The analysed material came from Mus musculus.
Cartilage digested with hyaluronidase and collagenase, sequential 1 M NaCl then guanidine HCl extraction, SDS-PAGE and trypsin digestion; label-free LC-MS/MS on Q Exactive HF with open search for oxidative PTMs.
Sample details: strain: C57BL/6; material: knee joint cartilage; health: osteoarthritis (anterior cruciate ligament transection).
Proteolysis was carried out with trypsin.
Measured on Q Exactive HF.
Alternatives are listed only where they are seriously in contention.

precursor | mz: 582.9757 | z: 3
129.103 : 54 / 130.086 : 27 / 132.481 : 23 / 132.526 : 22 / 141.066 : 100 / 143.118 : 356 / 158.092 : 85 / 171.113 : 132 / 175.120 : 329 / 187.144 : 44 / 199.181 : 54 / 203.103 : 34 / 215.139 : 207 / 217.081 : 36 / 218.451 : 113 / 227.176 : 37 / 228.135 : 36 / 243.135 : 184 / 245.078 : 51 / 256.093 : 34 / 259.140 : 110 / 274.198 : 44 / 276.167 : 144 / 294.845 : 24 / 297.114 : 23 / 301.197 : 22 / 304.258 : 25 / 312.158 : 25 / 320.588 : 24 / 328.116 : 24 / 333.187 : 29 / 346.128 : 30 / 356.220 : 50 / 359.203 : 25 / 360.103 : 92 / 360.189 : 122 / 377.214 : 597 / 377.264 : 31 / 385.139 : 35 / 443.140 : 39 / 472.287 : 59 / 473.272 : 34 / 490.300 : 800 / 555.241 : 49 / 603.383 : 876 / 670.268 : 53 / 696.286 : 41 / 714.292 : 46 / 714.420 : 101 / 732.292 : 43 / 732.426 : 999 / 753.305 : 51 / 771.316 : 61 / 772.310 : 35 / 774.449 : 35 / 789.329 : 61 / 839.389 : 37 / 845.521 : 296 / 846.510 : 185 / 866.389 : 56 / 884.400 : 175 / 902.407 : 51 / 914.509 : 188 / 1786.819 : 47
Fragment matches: a(2) (143.118) | y(1)-NH3 (158.092) | b(2) (171.113) | y(1) (175.120) | internal-TL-CO (187.144) | internal-LI-CO (199.181) | internal-TT (203.103) | internal-TL (215.139) | internal-TD (217.081) | internal-LI (227.176) | b(3) (228.135) | internal-IE (243.135) | internal-DE (245.078) | y(2)-NH3 (259.140) | y(2) (276.167) | internal-LIE (356.220) | y(3)-H2O (359.203) | internal-DED (360.103) | y(3)-NH3 (360.189) | y(3) (377.214) | y(4)-H2O (472.287) | y(4)-NH3 (473.272) | y(4) (490.300) | b(6)-H2O (555.241) | y(5) (603.383) | b(7)-H2O (670.268) | y(6)-H2O (714.420) | y(6) (732.426) | b(8)-H2O (771.316) | b(8) (789.329) | b(9)-H2O (884.400) | b(9) (902.407)
Candidate: GLGTDEDTLIEILTTR (secure)
Formula: C74H127N19O29
Theoretical neutral mass: 1745.9047 Da
Mass error: +0.3 ppm
Intensity explained: 77%
Bond coverage: 10 of 15
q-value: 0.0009
Organism: Mus musculus
Neutral mass: 1745.905 Da
Order not fixed by the main ion series: G1-L2, T4-T8